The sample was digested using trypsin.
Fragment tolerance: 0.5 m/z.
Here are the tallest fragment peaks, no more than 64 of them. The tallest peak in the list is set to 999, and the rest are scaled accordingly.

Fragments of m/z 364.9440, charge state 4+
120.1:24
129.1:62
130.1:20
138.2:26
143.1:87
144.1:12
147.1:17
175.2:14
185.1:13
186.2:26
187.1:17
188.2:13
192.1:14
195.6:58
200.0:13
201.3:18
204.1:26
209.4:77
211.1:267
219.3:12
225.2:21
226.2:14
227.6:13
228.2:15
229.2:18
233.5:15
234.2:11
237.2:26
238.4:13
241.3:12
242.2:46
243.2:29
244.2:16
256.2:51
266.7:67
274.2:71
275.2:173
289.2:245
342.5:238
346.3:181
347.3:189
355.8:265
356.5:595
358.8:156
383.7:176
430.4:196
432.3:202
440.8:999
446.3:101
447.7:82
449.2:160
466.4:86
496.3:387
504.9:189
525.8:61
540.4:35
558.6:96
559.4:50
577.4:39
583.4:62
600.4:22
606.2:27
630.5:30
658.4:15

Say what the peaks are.
120.1 imm(F) | 138.2 y2^2 | 225.2 b4^2 | 237.2 b2 | 275.2 y2 | 289.2 b5^2 | 346.3 b6^2 | 383.7 y6^2 | 440.8 y7^2 | 449.2 b4 | 504.9 y8^2 | 577.4 b5

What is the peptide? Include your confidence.
VHVLQNNFDDKK
Confidence in the match: very high

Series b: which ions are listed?
b2, b4, b5 and b6.

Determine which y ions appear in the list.
y2, y6, y7 and y8.

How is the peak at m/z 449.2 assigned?
The annotation at m/z 449.2 is b4, which stands for the first 4 residues (VHVL), charge 1+.

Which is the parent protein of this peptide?
Uncharacterized protein (NWMN_1497, A0A0H3K8F9), residues 48 to 59.